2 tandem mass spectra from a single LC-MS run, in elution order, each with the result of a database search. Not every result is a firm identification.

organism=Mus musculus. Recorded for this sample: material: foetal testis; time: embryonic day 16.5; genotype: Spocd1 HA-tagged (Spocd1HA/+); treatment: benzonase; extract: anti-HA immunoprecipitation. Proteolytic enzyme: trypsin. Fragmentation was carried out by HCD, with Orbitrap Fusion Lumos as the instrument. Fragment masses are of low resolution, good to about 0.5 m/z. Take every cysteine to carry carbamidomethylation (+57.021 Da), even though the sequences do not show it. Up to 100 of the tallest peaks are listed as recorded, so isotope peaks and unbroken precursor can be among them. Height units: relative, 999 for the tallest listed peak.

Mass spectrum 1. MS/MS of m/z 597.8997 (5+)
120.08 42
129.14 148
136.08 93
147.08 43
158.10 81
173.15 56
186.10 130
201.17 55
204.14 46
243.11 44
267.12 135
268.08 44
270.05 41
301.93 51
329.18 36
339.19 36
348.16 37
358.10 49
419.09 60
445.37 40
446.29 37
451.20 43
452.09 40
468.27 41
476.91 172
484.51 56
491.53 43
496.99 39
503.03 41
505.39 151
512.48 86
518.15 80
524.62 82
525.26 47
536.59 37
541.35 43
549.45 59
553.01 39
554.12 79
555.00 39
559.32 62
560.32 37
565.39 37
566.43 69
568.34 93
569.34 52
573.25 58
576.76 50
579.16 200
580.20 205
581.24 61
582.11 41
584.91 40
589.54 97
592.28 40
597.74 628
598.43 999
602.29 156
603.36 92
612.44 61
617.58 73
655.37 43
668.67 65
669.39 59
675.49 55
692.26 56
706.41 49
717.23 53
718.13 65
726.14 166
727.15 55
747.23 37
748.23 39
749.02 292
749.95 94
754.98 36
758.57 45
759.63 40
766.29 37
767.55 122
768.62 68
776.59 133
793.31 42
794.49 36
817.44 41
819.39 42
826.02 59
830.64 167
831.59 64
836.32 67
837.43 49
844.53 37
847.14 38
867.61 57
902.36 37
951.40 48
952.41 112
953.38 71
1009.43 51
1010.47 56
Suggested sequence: LKTN[Deamidated]HIGHTGYLNTVTVSPDGSLCASGGK
Assignment confidence: moderate, 65%
Alternative assignments: LKTNHIGHTGYLN[Deamidated]TVTVSPDGSLCASGGK, very low, 10%
Identified fragments, taking the likeliest candidate: 579.16: y6+ | 726.14: b13++ | 129.14: y1-H2O+ | 776.59: b14++ | 186.10: y2-H2O+ | 767.55: b14-H2O++ | 568.34: y12++ | 136.08: imm. Y | 836.32: y9+ | 718.13: y15++ | 612.44: b11++ | 419.09: y5+ | 692.26: y7+ | 951.40: y10+ | 204.14: y2+ | 147.08: y1+ | 348.16: y4+ | 902.36: b8+

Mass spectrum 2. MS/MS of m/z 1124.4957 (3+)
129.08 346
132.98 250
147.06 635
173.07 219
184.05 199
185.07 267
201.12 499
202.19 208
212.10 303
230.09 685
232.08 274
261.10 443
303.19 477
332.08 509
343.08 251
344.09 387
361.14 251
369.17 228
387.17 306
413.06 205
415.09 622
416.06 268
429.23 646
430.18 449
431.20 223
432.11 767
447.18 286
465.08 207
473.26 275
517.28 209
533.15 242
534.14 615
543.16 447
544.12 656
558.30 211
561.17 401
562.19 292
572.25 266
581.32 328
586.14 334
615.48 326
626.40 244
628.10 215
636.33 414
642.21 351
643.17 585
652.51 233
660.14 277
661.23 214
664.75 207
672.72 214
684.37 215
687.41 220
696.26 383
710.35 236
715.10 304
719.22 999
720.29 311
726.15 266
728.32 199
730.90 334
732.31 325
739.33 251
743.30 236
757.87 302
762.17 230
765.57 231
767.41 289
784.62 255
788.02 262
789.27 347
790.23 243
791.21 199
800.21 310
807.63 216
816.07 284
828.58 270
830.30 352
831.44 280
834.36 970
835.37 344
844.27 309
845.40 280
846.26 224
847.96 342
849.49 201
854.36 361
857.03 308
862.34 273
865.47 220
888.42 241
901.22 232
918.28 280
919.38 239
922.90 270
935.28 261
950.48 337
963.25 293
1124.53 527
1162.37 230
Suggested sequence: QTMAEVFEKEQSICAAEEQPTEDGQSDANK at M+1
Assignment confidence: very high, 99%
Monoisotopic mass: 3369.4613 Da
Matched intensity: 30%
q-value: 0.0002
Protein match: Translocation protein SEC63 homolog (Sec63, Q8VHE0)
Residues whose order the peaks leave open: Q1-T2, F7-Q19, P20-T21, G24-Q25
Identified fragments: 719.22: y7+ | 834.36: y8+ | 432.11: b4+ | 230.09: b2+ | 147.06: y1+ | 534.14: y5+ | 332.08: y3+ | 543.16: b5-H2O+ | 261.10: y2+ | 561.17: b5+ | 642.21: b6-H2O+ | 789.27: b7-H2O+ | 129.08: y1-H2O+ | 835.37: y8+ M+1 | 581.32: y11++ | 720.29: y7+ M+1 | 963.25: y9+ | 447.18: y4+ | 660.14: b6+ | 343.08: b3-H2O+ | 361.14: b3+